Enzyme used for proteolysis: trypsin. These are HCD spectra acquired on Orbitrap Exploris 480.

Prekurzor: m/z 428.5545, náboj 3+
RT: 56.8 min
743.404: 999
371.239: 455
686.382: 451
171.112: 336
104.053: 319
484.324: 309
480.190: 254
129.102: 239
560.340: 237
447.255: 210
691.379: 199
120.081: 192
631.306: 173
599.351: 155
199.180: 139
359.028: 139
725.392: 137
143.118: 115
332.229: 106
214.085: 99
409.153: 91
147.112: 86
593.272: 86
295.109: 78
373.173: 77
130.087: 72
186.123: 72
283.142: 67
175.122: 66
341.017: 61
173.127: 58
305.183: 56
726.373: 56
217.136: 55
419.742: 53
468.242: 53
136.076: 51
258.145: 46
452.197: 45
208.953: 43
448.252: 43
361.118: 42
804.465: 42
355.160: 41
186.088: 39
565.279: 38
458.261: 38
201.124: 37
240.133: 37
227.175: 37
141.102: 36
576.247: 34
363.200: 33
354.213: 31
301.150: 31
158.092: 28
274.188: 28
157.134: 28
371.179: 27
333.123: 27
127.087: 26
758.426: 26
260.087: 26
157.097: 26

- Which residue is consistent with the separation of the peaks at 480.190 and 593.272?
  The difference is 113.082, which corresponds to leucine or isoleucine (L/I), residue mass 113.084.

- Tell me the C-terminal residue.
  Lysine (K).

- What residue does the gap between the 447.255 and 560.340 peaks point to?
  The separation is 113.085, consistent with leucine or isoleucine (L/I) at residue mass 113.084.

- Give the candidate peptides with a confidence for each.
  FM[Oxidation]NAIMLDGKK
Assignment confidence: 0.99

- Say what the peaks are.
  Imm-M: 104.053
Imm-F: 120.081
y1-H2O: 129.102
y1-NH3: 130.087
y1: 147.112
b2: 295.109
int(DGK): 301.150
y3: 332.229
int(M[Oxidation]NA): 333.123
b3: 409.153
y4: 447.255
a4: 452.197
b4: 480.190
y5: 560.340
a5: 565.279
b5-NH3: 576.247
b5: 593.272
y6: 691.379
y7: 804.465

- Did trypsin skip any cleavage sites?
  1 altogether: after K10.

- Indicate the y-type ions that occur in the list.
  y1, y3, y4, y5, y6 and y7.